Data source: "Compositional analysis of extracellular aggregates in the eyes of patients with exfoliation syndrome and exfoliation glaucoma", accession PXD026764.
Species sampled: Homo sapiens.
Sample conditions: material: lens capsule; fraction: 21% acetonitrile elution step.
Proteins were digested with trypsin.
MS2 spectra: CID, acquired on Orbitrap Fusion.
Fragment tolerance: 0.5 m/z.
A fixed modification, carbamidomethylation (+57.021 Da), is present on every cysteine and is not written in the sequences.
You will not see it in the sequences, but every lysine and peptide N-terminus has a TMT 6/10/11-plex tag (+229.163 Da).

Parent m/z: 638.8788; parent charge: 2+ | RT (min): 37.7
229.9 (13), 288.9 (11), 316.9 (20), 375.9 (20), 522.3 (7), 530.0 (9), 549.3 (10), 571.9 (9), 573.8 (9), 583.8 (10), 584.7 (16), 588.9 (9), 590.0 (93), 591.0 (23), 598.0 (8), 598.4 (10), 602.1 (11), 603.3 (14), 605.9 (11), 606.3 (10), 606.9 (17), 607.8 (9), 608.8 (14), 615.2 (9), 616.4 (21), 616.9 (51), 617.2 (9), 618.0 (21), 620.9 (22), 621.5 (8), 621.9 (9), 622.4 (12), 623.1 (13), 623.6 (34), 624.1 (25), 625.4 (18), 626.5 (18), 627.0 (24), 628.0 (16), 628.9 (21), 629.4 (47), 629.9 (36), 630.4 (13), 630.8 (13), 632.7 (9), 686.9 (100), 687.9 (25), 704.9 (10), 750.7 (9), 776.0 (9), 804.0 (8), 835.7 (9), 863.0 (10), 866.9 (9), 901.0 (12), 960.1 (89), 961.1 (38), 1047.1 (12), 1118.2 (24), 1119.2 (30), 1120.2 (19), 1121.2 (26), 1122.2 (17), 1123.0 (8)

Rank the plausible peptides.
SPSADTLK - 0.95

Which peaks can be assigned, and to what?
  288.9 a1
  316.9 b1
  375.9 y1
  571.9 b4
  590.0 y3
  591.0 y3+i
  629.4 p-H2O^2
  686.9 b5
  687.9 b5+i
  704.9 y4
  776.0 y5
  863.0 y6
  901.0 b7
  960.1 y7
  961.1 y7+i

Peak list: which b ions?
b1, b4, b5 and b7.

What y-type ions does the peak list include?
y1, y3, y4, y5, y6 and y7.